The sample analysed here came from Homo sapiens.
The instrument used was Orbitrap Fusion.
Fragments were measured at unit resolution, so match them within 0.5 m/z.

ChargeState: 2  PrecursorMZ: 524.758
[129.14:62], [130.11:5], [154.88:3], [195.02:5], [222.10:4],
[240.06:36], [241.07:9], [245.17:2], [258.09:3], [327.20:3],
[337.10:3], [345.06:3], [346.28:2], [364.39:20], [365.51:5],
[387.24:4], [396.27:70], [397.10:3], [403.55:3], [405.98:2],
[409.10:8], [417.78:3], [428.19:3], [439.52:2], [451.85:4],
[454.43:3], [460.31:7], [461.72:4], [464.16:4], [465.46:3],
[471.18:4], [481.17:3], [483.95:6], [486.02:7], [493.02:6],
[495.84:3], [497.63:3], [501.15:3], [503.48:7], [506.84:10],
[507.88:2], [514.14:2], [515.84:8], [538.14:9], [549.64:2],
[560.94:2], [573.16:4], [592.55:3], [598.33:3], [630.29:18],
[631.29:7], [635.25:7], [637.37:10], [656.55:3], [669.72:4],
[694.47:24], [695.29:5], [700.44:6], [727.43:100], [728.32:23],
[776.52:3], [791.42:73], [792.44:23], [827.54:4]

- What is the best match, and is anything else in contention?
  EKPGVESM[Oxidation]R
Probability: 0.99

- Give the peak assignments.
  240.06 b_2-H2O | 258.09 b_2 | 327.20 a_3 | 364.39 b_7(2+) | 396.27 y_7(2+) | 409.10 y_3 | 515.84 precursor-H2O(2+) | 538.14 y_4 | 637.37 y_5 | 694.47 y_6 | 695.29 y_6 iso1 | 727.43 b_7 | 728.32 b_7 iso1 | 791.42 y_7 | 792.44 y_7 iso1

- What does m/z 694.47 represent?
  That peak, m/z 694.47, is y_6: the last 6 residues (GVESMR), charge 1+.

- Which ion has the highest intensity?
  Peak at m/z 727.43, assigned b_7: the first 7 residues (EKPGVES), charge 1+.

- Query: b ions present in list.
  b2 and b7.